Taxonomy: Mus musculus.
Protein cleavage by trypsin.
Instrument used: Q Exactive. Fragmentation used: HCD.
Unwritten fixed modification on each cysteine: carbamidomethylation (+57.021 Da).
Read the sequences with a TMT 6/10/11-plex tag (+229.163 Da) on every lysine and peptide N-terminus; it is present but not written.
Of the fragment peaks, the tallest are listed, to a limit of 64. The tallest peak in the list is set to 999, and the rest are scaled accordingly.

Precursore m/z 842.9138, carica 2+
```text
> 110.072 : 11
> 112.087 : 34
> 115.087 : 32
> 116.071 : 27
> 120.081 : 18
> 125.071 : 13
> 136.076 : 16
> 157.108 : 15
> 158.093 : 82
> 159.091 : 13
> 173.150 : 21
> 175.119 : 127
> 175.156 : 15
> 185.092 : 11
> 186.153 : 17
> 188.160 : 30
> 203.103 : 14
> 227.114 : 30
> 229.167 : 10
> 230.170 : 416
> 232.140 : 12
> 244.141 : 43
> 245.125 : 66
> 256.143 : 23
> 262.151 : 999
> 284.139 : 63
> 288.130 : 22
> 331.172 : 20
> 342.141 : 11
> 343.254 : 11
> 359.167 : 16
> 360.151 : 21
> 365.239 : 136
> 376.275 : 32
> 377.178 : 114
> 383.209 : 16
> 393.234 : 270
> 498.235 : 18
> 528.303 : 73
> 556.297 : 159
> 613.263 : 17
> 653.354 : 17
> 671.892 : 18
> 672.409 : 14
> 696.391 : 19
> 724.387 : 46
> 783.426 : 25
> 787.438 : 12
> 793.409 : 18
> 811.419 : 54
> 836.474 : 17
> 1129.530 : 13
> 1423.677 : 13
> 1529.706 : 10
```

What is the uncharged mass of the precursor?
Using (m/z − 1.00728) × 2, the mass is 1683.813 Da.

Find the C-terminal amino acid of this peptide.
Arginine [R].

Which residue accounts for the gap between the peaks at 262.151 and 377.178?
The gap is 115.027, which matches asparagine (N) with deamidation, residue mass 115.027.

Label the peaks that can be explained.
- 175.119: y1
- 262.151: y2
- 377.178: y3
- 1129.530: y10
- 393.234: b1
- 556.297: b2
- 653.354: b3
- 724.387: b4
- 811.419: b5
- 1423.677: b10
- 157.108: y1-18
- 158.093: y1-17
- 244.141: y2-18
- 245.125: y2-17
- 359.167: y3-18
- 360.151: y3-17
- 793.409: b5-18
- 365.239: a1
- 528.303: a2
- 696.391: a4
- 783.426: a5
- 185.092: int(SP)
- 256.143: int(PW-28)
- 284.139: int(PW)
- 383.209: int(PWV)
- 498.235: int(PWVD)
- 613.263: int(PWVDN[+0.9840])
- 112.087: imm R-17
- 136.076: imm Y
- 159.091: imm W
- 230.170: whole tag

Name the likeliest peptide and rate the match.
YYPASPWVDN[+0.9840]SR 0.99

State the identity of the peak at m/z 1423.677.
m/z 1423.677 is b10: the first 10 residues (YYPASPWVDN), charge 1+.

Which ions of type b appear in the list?
b1, b2, b3, b4, b5 and b10.

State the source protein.
Voltage-dependent calcium channel subunit alpha-2/delta-1 (Cacna2d1, O08532), residues 217 to 228.

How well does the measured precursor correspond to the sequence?
theoretical_mz=842.9121; error=+2.1 ppm.